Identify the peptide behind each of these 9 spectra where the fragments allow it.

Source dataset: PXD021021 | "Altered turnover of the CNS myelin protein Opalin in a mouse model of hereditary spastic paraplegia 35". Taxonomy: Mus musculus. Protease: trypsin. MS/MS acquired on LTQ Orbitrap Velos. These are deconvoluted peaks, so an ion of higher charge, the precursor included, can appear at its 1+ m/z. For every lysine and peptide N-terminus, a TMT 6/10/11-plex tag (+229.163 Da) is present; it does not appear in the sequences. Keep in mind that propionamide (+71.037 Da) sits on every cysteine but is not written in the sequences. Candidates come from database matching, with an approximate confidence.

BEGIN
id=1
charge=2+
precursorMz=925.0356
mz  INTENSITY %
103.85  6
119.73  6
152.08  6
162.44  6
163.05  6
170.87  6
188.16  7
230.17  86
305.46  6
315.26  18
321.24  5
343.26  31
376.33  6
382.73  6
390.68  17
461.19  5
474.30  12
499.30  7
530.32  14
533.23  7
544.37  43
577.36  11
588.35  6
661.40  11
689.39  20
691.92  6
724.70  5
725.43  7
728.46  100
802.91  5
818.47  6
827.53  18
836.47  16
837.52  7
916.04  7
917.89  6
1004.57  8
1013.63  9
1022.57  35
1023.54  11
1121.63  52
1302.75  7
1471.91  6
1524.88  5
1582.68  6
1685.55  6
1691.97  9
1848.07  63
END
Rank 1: unidentified

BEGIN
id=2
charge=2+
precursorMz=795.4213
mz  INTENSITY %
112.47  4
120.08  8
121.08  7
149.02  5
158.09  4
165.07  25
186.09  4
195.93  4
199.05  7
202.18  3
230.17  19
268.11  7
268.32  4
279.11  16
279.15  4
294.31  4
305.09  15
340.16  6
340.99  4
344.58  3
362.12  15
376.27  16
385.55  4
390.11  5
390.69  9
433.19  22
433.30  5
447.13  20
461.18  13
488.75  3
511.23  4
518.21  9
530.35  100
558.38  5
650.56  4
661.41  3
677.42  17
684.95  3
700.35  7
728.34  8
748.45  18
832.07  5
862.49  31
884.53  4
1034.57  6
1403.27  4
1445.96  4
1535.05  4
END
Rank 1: no confident match

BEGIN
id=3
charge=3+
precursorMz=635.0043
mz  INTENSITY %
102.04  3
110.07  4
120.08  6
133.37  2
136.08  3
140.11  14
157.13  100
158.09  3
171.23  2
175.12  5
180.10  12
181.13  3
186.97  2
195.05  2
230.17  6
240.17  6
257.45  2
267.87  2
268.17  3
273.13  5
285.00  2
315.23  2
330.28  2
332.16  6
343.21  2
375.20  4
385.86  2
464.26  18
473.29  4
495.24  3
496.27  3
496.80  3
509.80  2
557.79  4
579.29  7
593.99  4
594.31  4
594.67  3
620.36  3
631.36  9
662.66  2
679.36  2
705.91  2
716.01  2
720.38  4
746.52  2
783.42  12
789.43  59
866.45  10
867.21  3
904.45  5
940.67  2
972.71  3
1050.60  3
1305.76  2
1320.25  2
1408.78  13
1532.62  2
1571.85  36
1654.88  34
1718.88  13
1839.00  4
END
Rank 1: unknown

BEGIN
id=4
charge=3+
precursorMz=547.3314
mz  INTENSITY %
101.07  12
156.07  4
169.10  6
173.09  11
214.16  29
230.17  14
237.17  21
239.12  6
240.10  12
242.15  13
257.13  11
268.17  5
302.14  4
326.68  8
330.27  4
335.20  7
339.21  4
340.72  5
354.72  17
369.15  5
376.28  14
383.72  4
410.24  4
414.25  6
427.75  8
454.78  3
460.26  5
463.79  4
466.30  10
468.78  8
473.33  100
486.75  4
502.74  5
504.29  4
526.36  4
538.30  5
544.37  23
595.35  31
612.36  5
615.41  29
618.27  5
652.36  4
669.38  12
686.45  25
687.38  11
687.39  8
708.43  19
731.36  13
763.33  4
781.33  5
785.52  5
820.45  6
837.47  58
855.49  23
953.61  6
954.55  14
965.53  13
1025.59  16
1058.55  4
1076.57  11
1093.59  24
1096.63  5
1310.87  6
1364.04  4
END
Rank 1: unassigned

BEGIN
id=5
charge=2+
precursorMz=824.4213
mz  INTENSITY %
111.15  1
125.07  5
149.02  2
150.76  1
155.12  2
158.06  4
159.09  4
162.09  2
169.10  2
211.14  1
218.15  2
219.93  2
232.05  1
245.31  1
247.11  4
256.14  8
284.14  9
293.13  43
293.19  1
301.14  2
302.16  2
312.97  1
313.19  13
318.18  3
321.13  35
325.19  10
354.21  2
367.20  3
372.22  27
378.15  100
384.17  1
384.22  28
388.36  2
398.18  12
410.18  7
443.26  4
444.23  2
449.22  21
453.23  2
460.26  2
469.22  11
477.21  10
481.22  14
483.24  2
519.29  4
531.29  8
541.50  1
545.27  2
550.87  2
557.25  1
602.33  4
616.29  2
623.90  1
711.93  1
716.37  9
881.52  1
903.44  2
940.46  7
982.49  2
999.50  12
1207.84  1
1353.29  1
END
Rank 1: unidentified

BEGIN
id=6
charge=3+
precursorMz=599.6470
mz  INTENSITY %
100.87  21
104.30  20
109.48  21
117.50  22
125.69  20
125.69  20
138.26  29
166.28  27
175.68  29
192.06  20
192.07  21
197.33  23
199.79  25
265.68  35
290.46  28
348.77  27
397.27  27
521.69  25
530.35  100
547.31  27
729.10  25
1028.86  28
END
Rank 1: unknown

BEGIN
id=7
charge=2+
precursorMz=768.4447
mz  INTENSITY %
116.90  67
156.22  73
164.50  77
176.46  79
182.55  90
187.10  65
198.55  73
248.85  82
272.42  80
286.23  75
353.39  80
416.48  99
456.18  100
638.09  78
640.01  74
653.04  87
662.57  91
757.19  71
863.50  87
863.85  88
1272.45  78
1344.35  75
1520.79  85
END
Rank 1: none found

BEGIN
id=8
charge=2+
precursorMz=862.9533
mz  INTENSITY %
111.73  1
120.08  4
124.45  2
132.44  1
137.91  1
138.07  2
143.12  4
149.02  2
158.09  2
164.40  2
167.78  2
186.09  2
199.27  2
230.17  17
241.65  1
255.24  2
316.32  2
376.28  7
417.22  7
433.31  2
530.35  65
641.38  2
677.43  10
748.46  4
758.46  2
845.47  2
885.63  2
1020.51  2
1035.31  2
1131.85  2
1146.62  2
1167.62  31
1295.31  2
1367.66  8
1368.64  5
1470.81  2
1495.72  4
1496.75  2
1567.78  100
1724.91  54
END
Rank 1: not identified

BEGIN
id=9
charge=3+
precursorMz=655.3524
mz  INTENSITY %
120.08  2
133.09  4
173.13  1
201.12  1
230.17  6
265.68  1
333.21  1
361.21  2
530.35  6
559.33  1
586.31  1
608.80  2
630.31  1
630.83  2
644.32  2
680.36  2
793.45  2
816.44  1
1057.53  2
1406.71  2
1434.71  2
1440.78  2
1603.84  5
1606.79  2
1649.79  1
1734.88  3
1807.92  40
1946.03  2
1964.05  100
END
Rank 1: YLCLCYPPTYK
Est. probability: 0.35
Not ruled out: another sequence or form, 0.65
Ions assigned:
230.17  cleaved tag
586.31  y7++
680.36  b3
793.45  b4
1964.05  p